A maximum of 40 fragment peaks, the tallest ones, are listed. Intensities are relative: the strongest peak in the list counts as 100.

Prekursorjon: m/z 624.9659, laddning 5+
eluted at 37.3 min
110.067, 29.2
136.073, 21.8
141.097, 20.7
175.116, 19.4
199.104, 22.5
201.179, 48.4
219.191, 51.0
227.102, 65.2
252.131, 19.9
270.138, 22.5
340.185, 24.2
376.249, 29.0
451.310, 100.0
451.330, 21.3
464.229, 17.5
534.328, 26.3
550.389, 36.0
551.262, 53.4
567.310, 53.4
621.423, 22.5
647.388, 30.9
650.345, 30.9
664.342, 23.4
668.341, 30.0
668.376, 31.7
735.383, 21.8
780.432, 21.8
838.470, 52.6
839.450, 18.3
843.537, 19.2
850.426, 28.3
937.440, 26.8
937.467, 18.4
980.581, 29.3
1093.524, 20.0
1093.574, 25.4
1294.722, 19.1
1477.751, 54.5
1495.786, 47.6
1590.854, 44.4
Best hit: [iTRAQ8plex]-ATGLPVHANENSIIPEIPATVAAVK[iTRAQ8plex]
Certainty: 85%
Runners-up: other (confidence 15%)
Elemental formula: C126[13C]14H234N36[15N]2O41
Calculated mass: 3119.7804 Da
Intensity explained: 33%
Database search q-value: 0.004
Specificity: one end was not made by the enzyme
Order not fixed by the main ion series: T2-G3, L4-V6, A8-E10, N11-S12, I13-A22
Matched peaks: 376.25 b1; 451.31 y1; 534.33 b3; 550.39 y2; 621.42 y3; 843.54 b6; 980.58 b7; 1294.72 b10; 1477.75 b12-H2O; 1495.79 b12; 1590.85 b13-H2O

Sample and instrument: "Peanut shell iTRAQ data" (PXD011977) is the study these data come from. Organism of origin: Arachis hypogaea. Sample conditions: run type: fraction series; material: shell; extract: high-pH reversed-phase peptide fraction; itraq channels: mixed treatment conditions. Cleaved with trypsin. Instrument = TripleTOF 5600.